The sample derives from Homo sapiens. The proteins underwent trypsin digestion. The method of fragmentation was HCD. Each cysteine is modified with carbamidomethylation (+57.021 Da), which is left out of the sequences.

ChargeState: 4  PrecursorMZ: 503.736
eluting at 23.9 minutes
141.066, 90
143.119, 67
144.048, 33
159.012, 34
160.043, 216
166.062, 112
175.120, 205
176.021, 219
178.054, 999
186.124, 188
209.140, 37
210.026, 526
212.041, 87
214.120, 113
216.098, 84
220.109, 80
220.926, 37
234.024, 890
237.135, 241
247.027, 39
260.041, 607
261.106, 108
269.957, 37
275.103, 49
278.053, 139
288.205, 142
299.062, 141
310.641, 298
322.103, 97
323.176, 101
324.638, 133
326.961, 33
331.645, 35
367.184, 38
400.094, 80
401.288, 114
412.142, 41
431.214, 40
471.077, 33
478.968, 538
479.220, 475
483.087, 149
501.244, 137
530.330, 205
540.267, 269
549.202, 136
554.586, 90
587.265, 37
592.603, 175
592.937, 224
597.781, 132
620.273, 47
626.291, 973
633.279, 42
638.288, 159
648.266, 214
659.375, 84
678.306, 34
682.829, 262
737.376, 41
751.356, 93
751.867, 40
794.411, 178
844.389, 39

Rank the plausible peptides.
VHNCHIGDAFSEEANRR (confidence 99%)

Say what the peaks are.
175.120	y1
323.176	y5²⁺
431.214	y7²⁺
540.267	y9²⁺
597.781	y10²⁺
626.291	y11²⁺
682.829	y12²⁺
751.356	y13²⁺
501.244	y13³⁺
554.586	y14³⁺
592.603	y15³⁺
638.288	y16³⁺
478.968	y16⁴⁺
237.135	b2
648.266	b5
324.638	b5²⁺
844.389	y7-NH3
209.140	a2
620.273	a5
412.142	internal-HNC
549.202	internal-HNCH
479.220	y16⁴⁺ iso1
592.937	y15³⁺ iso1